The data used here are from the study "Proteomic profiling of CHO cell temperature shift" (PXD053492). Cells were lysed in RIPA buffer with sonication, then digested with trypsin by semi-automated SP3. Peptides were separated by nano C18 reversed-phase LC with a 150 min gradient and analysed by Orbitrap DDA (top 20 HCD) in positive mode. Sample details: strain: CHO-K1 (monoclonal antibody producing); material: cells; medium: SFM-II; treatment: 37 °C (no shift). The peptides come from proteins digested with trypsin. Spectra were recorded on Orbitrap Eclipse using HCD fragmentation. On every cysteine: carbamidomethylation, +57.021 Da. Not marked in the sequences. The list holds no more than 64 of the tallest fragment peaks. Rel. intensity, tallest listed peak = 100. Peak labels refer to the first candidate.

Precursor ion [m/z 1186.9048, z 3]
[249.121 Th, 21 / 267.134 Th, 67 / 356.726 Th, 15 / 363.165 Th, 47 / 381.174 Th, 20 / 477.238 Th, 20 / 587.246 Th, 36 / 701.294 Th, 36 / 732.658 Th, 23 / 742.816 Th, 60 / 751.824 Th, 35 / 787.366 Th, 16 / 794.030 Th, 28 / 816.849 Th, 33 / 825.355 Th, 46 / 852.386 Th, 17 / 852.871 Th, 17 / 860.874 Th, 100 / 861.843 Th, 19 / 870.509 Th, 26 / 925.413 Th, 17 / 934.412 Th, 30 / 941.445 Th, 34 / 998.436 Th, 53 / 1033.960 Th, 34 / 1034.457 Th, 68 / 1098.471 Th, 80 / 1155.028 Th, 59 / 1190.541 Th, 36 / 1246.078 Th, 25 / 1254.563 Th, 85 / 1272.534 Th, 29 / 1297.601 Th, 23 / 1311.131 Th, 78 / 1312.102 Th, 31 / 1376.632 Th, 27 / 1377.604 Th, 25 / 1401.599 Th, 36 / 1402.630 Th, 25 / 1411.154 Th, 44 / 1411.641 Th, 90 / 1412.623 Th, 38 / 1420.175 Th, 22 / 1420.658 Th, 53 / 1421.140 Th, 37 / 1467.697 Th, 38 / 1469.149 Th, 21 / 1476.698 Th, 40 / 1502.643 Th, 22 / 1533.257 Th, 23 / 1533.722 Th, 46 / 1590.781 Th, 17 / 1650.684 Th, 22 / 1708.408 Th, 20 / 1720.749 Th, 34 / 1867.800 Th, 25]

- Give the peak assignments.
  b_15++ 860.874
b_25-NH3++ 1411.641
b_22++ 1254.563
b_19++ 1098.471
b_23++ 1311.131
b_18++ 13C 1034.457
y_2 267.134
b_13-H2O++ 742.816
b_20++ 1155.028
b_17++ 998.436
y_3-H2O 363.165
b_14++ 825.355
b_25-H2O++ 1411.154
b_26++ 1476.698
b_26-H2O++ 1467.697
b_12++ 701.294
b_21++ 1190.541
b_12 1401.599
b_10++ 587.246
b_13++ 751.824
b_15 1720.749
b_18++ 1033.960
b_16++ 934.412
b_11 1272.534
b_24++ 1376.632
b_22-NH3++ 1246.078
b_16 1867.800
b_27++ 1533.257
b_13 1502.643
b_25++ 1420.175
y_2-H2O 249.121
y_4-NH3 477.238
y_3 381.174
b_16-H2O++ 925.413

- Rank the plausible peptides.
  * PEEVHHGEEEVETFAFQAEIAQLMSLIINTF [99%]

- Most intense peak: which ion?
  The ion b_15++ gives the peak at m/z 860.874; it corresponds to the first 15 residues (PEEVHHGEEEVETFA), charge 2+.

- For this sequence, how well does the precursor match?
  With a calculated m/z of 1186.9081, the error comes to -2.8 ppm.